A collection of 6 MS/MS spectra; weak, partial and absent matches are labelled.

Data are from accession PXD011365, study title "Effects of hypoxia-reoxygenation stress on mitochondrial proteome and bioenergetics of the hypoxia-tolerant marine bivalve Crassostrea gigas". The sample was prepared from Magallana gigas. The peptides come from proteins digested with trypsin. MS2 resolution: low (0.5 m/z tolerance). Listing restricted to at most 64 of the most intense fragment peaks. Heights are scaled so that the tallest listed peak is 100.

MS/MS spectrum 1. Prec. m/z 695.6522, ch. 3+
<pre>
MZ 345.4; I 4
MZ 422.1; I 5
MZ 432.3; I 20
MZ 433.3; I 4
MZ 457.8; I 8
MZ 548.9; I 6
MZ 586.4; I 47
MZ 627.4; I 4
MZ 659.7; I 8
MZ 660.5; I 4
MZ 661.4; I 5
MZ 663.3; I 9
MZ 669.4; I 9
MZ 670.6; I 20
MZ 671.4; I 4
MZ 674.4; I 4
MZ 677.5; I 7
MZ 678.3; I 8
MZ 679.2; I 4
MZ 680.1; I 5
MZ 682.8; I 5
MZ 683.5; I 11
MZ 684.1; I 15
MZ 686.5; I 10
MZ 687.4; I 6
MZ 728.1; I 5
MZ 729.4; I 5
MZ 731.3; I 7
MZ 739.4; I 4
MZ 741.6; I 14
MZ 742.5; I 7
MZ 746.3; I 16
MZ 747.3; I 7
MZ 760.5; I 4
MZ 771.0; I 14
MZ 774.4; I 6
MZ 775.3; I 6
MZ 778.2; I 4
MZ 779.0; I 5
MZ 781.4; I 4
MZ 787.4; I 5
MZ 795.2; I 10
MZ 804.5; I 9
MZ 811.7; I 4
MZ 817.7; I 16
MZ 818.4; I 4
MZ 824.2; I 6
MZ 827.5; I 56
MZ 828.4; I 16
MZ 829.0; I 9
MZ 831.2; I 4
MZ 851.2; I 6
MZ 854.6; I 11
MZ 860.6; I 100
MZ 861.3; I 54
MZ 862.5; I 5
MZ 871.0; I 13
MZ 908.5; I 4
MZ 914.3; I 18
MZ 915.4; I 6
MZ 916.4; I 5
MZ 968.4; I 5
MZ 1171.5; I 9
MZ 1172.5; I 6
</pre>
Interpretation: C(cam)MFSGYPAPDVEWISPTK
Probability: 0.80
Other candidates: C(cam)M(ox)FSGFPAPDVEWISPTK [0.05]
Observed mass: 2083.935 Da
Fragment ions (first sequence):
<pre>
MZ 345.4; I 4; ann y3
MZ 422.1; I 5; ann ?
MZ 432.3; I 20; ann y4
MZ 433.3; I 4; ann y4 13C
MZ 457.8; I 8; ann b8 2+
MZ 548.9; I 6; ann ?
MZ 586.4; I 47; ann y10 2+
MZ 627.4; I 4; ann ?
MZ 659.7; I 8; ann ?
MZ 660.5; I 4; ann ?
MZ 661.4; I 5; ann ?
MZ 663.3; I 9; ann ?
MZ 669.4; I 9; ann ?
MZ 670.6; I 20; ann y12 2+
MZ 671.4; I 4; ann ?
MZ 674.4; I 4; ann ?
MZ 677.5; I 7; ann ?
MZ 678.3; I 8; ann ?
MZ 679.2; I 4; ann ?
MZ 680.1; I 5; ann ?
MZ 682.8; I 5; ann ?
MZ 683.5; I 11; ann ?
MZ 684.1; I 15; ann ?
MZ 686.5; I 10; ann ?
MZ 687.4; I 6; ann ?
MZ 728.1; I 5; ann ?
MZ 729.4; I 5; ann ?
MZ 731.3; I 7; ann y6
MZ 739.4; I 4; ann ?
MZ 741.6; I 14; ann ?
MZ 742.5; I 7; ann ?
MZ 746.3; I 16; ann b6
MZ 747.3; I 7; ann b6 13C
MZ 760.5; I 4; ann ?
MZ 771.0; I 14; ann b13 2+
MZ 774.4; I 6; ann ?
MZ 775.3; I 6; ann ?
MZ 778.2; I 4; ann ?
MZ 779.0; I 5; ann ?
MZ 781.4; I 4; ann ?
MZ 787.4; I 5; ann ?
MZ 795.2; I 10; ann ?
MZ 804.5; I 9; ann ?
MZ 811.7; I 4; ann ?
MZ 817.7; I 16; ann ?
MZ 818.4; I 4; ann ?
MZ 824.2; I 6; ann ?
MZ 827.5; I 56; ann b14 2+
MZ 828.4; I 16; ann ?
MZ 829.0; I 9; ann ?
MZ 831.2; I 4; ann ?
MZ 851.2; I 6; ann ?
MZ 854.6; I 11; ann ?
MZ 860.6; I 100; ann y7
MZ 861.3; I 54; ann ?
MZ 862.5; I 5; ann ?
MZ 871.0; I 13; ann b15 2+
MZ 908.5; I 4; ann ?
MZ 914.3; I 18; ann b8
MZ 915.4; I 6; ann b8 13C
MZ 916.4; I 5; ann ?
MZ 968.4; I 5; ann ?
MZ 1171.5; I 9; ann y10
MZ 1172.5; I 6; ann y10 13C
</pre>

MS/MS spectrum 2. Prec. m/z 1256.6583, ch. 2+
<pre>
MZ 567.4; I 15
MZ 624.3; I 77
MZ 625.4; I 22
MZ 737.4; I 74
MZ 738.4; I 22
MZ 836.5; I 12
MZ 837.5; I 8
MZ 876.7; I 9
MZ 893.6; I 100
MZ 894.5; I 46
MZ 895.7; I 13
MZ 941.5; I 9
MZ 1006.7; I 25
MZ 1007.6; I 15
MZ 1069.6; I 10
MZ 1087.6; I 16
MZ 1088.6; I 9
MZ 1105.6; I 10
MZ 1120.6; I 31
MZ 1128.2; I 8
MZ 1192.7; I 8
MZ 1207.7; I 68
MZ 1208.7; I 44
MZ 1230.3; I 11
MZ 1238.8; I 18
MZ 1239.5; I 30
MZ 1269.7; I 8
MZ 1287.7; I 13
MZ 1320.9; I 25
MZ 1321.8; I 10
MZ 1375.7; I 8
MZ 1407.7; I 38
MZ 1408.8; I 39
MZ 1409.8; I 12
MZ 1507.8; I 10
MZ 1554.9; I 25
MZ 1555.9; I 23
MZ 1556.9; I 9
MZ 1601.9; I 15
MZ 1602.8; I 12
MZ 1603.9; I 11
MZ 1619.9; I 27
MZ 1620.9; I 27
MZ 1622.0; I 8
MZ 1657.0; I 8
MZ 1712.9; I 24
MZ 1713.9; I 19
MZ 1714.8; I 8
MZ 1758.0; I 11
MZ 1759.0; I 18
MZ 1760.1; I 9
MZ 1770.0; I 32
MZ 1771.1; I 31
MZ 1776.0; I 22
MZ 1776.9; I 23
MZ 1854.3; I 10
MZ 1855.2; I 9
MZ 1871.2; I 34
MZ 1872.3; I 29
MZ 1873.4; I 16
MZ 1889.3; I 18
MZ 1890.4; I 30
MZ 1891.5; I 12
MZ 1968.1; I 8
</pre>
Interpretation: unidentified
Observed mass: 2511.302 Da

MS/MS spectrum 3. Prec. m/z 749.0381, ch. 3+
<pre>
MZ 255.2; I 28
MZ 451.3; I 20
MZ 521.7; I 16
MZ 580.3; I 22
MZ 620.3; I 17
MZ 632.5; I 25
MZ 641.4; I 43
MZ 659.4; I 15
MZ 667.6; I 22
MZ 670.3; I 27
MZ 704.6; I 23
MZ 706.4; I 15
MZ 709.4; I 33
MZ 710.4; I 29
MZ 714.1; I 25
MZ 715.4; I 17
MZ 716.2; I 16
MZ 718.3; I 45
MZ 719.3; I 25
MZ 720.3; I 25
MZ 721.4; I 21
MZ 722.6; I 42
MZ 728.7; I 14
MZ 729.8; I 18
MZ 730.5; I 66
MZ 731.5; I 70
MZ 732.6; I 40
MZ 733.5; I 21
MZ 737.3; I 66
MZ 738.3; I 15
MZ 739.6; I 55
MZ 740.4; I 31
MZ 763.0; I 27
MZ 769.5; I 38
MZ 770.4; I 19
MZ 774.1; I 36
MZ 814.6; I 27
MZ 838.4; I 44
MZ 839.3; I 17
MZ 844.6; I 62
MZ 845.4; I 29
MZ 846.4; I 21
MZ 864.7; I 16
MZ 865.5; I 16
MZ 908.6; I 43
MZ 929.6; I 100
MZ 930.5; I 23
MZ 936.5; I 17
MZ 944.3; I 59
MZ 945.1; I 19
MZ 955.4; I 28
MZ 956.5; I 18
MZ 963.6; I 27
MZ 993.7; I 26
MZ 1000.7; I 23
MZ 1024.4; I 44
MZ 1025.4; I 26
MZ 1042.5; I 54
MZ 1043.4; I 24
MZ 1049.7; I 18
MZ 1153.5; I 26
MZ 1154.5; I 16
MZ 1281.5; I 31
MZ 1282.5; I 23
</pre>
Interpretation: not identified
Observed mass: 2244.092 Da

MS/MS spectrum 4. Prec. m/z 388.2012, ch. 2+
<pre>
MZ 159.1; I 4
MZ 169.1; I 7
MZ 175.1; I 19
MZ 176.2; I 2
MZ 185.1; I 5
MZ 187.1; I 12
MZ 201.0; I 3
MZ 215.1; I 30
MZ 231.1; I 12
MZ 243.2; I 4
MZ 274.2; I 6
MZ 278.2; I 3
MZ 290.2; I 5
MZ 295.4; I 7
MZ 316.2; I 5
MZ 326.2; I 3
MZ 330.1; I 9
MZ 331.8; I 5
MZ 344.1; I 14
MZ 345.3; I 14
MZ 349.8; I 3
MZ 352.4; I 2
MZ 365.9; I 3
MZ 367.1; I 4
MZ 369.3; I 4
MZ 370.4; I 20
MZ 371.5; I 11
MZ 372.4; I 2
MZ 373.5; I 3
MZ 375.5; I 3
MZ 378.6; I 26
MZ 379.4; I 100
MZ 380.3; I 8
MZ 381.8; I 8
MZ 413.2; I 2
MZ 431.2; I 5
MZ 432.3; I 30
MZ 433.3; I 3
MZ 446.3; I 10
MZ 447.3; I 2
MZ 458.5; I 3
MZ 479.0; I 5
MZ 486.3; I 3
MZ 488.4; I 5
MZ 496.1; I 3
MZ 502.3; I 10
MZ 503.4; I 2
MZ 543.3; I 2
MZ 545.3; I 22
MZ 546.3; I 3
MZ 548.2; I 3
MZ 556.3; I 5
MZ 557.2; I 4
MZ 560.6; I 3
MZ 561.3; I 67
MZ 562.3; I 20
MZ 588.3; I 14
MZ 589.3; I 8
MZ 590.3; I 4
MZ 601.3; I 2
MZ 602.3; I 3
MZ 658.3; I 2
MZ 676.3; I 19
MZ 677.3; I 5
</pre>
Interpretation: VDDTGIR
Probability: 0.95
Other candidates: none close
Calculated mass: 774.3872 Da
Precursor error: +0.9 ppm
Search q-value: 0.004
Observed mass: 774.388 Da
Fragment ions:
<pre>
MZ 159.1; I 4; ann ?
MZ 169.1; I 7; ann ?
MZ 175.1; I 19; ann y1
MZ 176.2; I 2; ann ?
MZ 185.1; I 5; ann ?
MZ 187.1; I 12; ann a2
MZ 201.0; I 3; ann ?
MZ 215.1; I 30; ann b2
MZ 231.1; I 12; ann ?
MZ 243.2; I 4; ann ?
MZ 274.2; I 6; ann ?
MZ 278.2; I 3; ann ?
MZ 290.2; I 5; ann ?
MZ 295.4; I 7; ann ?
MZ 316.2; I 5; ann ?
MZ 326.2; I 3; ann ?
MZ 330.1; I 9; ann b3
MZ 331.8; I 5; ann ?
MZ 344.1; I 14; ann ?
MZ 345.3; I 14; ann ?
MZ 349.8; I 3; ann ?
MZ 352.4; I 2; ann ?
MZ 365.9; I 3; ann ?
MZ 367.1; I 4; ann ?
MZ 369.3; I 4; ann ?
MZ 370.4; I 20; ann ?
MZ 371.5; I 11; ann ?
MZ 372.4; I 2; ann ?
MZ 373.5; I 3; ann ?
MZ 375.5; I 3; ann ?
MZ 378.6; I 26; ann ?
MZ 379.4; I 100; ann precursor-H2O 2+
MZ 380.3; I 8; ann ?
MZ 381.8; I 8; ann ?
MZ 413.2; I 2; ann b4-H2O
MZ 431.2; I 5; ann b4
MZ 432.3; I 30; ann ?
MZ 433.3; I 3; ann ?
MZ 446.3; I 10; ann y4
MZ 447.3; I 2; ann y4 13C
MZ 458.5; I 3; ann ?
MZ 479.0; I 5; ann ?
MZ 486.3; I 3; ann ?
MZ 488.4; I 5; ann ?
MZ 496.1; I 3; ann ?
MZ 502.3; I 10; ann ?
MZ 503.4; I 2; ann ?
MZ 543.3; I 2; ann y5-H2O
MZ 545.3; I 22; ann ?
MZ 546.3; I 3; ann ?
MZ 548.2; I 3; ann ?
MZ 556.3; I 5; ann ?
MZ 557.2; I 4; ann ?
MZ 560.6; I 3; ann ?
MZ 561.3; I 67; ann y5
MZ 562.3; I 20; ann y5 13C
MZ 588.3; I 14; ann ?
MZ 589.3; I 8; ann ?
MZ 590.3; I 4; ann ?
MZ 601.3; I 2; ann b6
MZ 602.3; I 3; ann ?
MZ 658.3; I 2; ann y6-H2O
MZ 676.3; I 19; ann y6
MZ 677.3; I 5; ann y6 13C
</pre>

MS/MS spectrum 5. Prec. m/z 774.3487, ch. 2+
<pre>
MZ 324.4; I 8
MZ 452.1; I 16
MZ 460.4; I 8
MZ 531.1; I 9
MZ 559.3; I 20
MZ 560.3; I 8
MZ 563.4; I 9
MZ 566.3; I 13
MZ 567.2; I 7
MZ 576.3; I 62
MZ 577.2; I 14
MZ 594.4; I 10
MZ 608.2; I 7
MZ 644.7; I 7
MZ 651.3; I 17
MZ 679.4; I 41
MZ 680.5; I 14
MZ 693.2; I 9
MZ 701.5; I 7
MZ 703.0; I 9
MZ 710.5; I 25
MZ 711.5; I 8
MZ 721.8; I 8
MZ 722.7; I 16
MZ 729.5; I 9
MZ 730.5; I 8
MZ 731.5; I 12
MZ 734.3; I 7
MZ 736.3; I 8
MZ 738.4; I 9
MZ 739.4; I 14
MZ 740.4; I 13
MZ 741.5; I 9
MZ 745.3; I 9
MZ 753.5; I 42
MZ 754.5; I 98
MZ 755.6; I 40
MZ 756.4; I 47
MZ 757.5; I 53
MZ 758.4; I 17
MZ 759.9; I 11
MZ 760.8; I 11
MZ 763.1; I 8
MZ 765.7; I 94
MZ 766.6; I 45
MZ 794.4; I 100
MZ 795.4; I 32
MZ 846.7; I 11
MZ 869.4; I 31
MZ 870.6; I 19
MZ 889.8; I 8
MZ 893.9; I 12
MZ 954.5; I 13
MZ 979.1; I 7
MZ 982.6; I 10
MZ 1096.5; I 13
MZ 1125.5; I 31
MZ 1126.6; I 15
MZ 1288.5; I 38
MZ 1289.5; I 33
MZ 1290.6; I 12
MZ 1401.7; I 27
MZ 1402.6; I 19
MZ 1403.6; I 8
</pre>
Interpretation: none found
Observed mass: 1546.683 Da

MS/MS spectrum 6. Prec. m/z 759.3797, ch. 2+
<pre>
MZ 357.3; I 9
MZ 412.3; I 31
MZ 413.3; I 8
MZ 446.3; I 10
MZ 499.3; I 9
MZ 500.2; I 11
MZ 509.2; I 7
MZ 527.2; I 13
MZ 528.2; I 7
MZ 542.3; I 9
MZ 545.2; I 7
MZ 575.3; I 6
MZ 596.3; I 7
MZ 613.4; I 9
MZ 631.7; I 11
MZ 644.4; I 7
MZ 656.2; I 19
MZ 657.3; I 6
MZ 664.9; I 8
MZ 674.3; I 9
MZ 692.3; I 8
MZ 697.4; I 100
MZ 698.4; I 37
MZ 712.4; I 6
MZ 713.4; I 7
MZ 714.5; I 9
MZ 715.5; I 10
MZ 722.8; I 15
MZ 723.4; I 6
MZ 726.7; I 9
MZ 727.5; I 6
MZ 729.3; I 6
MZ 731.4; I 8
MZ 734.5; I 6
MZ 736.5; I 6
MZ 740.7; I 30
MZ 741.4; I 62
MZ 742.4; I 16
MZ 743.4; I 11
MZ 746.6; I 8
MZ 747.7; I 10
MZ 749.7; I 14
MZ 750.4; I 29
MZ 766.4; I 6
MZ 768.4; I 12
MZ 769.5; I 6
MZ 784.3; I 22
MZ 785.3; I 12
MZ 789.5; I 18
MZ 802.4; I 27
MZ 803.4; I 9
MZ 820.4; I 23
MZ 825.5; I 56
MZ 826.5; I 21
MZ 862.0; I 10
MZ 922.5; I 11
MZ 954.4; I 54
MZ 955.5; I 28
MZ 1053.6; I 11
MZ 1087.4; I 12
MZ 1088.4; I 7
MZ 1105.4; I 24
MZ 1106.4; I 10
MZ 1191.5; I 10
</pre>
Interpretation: TSTSSVEGAPTSPPAK selected as M+1
Probability: 0.90
Other candidates: none close
Calculated mass: 1515.7417 Da
Observed mass: 1516.745 Da (M+1 peak)
Fragment ions:
<pre>
MZ 357.3; I 9; ann ?
MZ 412.3; I 31; ann y4
MZ 413.3; I 8; ann ?
MZ 446.3; I 10; ann ?
MZ 499.3; I 9; ann y5
MZ 500.2; I 11; ann ?
MZ 509.2; I 7; ann ?
MZ 527.2; I 13; ann y11 2+
MZ 528.2; I 7; ann ?
MZ 542.3; I 9; ann ?
MZ 545.2; I 7; ann b6-H2O
MZ 575.3; I 6; ann ?
MZ 596.3; I 7; ann ?
MZ 613.4; I 9; ann ?
MZ 631.7; I 11; ann ?
MZ 644.4; I 7; ann ?
MZ 656.2; I 19; ann ?
MZ 657.3; I 6; ann ?
MZ 664.9; I 8; ann y14 2+
MZ 674.3; I 9; ann b7-H2O
MZ 692.3; I 8; ann b7
MZ 697.4; I 100; ann y7
MZ 698.4; I 37; ann y7 13C
MZ 712.4; I 6; ann ?
MZ 713.4; I 7; ann ?
MZ 714.5; I 9; ann ?
MZ 715.5; I 10; ann ?
MZ 722.8; I 15; ann ?
MZ 723.4; I 6; ann ?
MZ 726.7; I 9; ann ?
MZ 727.5; I 6; ann ?
MZ 729.3; I 6; ann ?
MZ 731.4; I 8; ann b8-H2O
MZ 734.5; I 6; ann ?
MZ 736.5; I 6; ann ?
MZ 740.7; I 30; ann ?
MZ 741.4; I 62; ann ?
MZ 742.4; I 16; ann ?
MZ 743.4; I 11; ann ?
MZ 746.6; I 8; ann ?
MZ 747.7; I 10; ann ?
MZ 749.7; I 14; ann ?
MZ 750.4; I 29; ann ?
MZ 766.4; I 6; ann ?
MZ 768.4; I 12; ann y8
MZ 769.5; I 6; ann y8 13C
MZ 784.3; I 22; ann ?
MZ 785.3; I 12; ann ?
MZ 789.5; I 18; ann ?
MZ 802.4; I 27; ann b9-H2O
MZ 803.4; I 9; ann b9-H2O 13C
MZ 820.4; I 23; ann b9
MZ 825.5; I 56; ann y9
MZ 826.5; I 21; ann y9 13C
MZ 862.0; I 10; ann ?
MZ 922.5; I 11; ann ?
MZ 954.4; I 54; ann y10
MZ 955.5; I 28; ann y10 13C
MZ 1053.6; I 11; ann y11
MZ 1087.4; I 12; ann b12-H2O
MZ 1088.4; I 7; ann b12-H2O 13C
MZ 1105.4; I 24; ann b12
MZ 1106.4; I 10; ann b12 13C
MZ 1191.5; I 10; ann ?
</pre>